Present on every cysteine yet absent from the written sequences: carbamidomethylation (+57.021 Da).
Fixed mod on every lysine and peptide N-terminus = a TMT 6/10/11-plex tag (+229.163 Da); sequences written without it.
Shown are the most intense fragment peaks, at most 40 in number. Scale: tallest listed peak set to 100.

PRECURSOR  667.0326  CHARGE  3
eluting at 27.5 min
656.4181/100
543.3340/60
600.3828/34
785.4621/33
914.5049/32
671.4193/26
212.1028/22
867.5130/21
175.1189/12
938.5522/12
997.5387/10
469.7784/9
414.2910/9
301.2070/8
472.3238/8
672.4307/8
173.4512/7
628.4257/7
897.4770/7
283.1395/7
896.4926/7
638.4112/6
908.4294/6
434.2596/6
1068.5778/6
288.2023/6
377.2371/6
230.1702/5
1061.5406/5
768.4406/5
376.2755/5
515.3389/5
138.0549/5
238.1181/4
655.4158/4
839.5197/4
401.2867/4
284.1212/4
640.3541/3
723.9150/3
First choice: AIELPNAM[Oxidation]ENAGAALIR
ID confidence: 99%
Molecular formula: C83[13C]4H148N23[15N]O27S
Precursor error: -0.6 ppm
Bond coverage: 14 of 16
Measured neutral mass: 1998.076 Da
Stretches of unproven order: P5-N6, G12-A13
What each peak is: 175.1189 (y1); 212.1028 (int. PN); 230.1702 (whole tag); 283.1395 (int. PNA); 288.2023 (y2); 301.2070 (b1); 401.2867 (y3); 414.2910 (b2); 472.3238 (y4); 515.3389 (a3); 543.3340 (b3); 600.3828 (y6); 628.4257 (a4); 638.4112 (b4-H2O); 656.4181 (b4); 671.4193 (y7); 768.4406 (y8-NH3); 785.4621 (y8); 839.5197 (a6); 867.5130 (b6); 896.4926 (y9-H2O); 897.4770 (y9-NH3); 914.5049 (y9); 938.5522 (b7); 997.5387 (y10-CH4SO); 1061.5406 (y10); 1068.5778 (y11-CH4SO)

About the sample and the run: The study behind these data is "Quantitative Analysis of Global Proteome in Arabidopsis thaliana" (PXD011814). Source organism: Arabidopsis thaliana. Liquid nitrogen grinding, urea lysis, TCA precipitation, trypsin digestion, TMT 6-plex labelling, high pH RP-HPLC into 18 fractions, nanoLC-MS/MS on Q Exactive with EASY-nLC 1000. Experimental condition: material: seedling. The enzyme used for digestion was trypsin. Instrument used: Q Exactive. Fragmentation used: HCD.